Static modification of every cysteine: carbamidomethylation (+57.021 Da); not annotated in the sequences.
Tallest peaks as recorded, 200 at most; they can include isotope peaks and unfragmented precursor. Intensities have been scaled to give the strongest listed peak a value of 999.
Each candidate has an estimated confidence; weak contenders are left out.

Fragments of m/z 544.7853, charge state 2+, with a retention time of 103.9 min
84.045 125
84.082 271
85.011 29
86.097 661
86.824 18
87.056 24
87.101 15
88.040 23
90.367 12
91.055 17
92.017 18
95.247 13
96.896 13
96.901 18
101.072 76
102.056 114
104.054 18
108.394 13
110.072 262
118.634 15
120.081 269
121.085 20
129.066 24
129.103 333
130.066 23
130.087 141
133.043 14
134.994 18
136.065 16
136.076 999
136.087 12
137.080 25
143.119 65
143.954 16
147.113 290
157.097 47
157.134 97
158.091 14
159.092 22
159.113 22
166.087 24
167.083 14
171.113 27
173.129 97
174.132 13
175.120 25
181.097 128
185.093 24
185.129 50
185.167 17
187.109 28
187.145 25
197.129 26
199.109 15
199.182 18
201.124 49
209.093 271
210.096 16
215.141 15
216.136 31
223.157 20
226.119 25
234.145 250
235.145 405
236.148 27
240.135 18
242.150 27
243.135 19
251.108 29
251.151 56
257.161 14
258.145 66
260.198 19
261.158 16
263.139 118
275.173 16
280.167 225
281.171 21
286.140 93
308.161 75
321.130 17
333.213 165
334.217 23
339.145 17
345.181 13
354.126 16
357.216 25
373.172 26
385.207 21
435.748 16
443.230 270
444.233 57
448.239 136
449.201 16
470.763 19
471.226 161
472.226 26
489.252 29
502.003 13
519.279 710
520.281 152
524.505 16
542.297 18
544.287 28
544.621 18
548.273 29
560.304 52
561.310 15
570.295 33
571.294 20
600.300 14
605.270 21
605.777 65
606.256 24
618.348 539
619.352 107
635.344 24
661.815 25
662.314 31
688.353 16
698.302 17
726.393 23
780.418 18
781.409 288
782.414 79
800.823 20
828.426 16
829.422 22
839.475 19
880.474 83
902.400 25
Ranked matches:
  [Gln->pyro-Glu]-QPVYVADVSK - 99%
Mods: cyclisation to pyroglutamate on the N-terminus
Elemental formula: C50H77N11O16
Calculated mass: 1087.5550 Da
Matched intensity: 68%
Cleavages seen: 8 of 9
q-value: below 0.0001
Protein's organism: Mus musculus
Precursor neutral mass: 1087.556 Da
Ion assignments: 136.08 imm. Y; 519.28 y5; 618.35 y6; 235.15 int VY-CO; 129.10 y1-H2O; 147.11 y1; 781.41 y7; 209.09 b2; 84.08 imm. K-NH3; 443.23 a4; 234.15 y2; 280.17 a3; 333.21 y3; 471.23 b4; 520.28 y5 isotope; 130.09 y1-NH3; 448.24 y4; 181.10 a2; 84.05 a1; 263.14 int VY; 619.35 y6 isotope; 286.14 int VAD; 880.47 y8; 782.41 y7 isotope; 101.07 imm. Q; 308.16 b3; 143.12 int VA-CO; 444.23 a4 isotope; 570.30 b5; 216.14 y2-H2O; 187.11 int VS; 171.11 int VA; 236.15 int VY-CO isotope; 472.23 b4 isotope; 197.13 int PV; 373.17 int ADVS; 137.08 imm. Y isotope; 334.22 y3 isotope; 88.04 imm. D; 159.11 int VS-CO; 281.17 a3 isotope; 385.21 int VADV; 571.29 b5 isotope; 542.30 a5; 449.20 int YVAD; 210.10 b2 isotope

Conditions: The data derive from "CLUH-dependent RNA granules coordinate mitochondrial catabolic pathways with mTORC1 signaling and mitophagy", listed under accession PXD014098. Source species: Mus musculus. Proteins extracted in 4% SDS, acetone precipitated, reduced/alkylated, LysC/trypsin digested, SDB-RPS StageTip desalted; Easy nLC 1000 with 50 cm C18 column, 240 min gradient, Q Exactive Plus DDA top10 HCD; MaxQuant LFQ. Recorded for this sample: material: primary hepatocytes; genotype: liver-specific Cluh knockout. enzyme=trypsin. Frag. method: HCD.